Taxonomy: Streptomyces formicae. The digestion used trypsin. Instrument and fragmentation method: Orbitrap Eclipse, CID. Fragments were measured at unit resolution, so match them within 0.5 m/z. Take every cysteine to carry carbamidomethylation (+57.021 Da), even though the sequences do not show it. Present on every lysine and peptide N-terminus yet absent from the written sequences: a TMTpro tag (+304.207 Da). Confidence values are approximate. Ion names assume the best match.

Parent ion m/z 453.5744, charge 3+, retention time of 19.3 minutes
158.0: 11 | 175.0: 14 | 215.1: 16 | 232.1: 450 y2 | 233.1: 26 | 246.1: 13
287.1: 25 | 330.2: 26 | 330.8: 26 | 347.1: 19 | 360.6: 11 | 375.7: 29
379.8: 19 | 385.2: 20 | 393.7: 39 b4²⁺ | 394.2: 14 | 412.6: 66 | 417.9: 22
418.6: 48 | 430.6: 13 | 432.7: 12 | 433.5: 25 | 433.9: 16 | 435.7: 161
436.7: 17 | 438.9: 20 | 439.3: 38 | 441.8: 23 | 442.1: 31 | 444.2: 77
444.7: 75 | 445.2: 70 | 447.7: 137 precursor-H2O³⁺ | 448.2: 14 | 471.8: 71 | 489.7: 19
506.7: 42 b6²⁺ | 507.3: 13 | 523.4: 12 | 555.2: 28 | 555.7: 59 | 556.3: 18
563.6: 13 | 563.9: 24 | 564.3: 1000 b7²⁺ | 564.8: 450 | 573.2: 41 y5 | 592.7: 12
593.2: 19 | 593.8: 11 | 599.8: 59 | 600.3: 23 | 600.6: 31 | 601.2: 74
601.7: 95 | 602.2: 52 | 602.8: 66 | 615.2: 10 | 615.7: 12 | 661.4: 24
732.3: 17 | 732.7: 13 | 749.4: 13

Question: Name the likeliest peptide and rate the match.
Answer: RTSHPEDGR [99%]

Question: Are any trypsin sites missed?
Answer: 1 missed: after R1.

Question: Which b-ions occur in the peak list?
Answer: b4, b6 and b7.

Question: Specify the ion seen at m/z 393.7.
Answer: The peak at m/z 393.7 is b4²⁺: the first 4 residues (RTSH), charge 2+.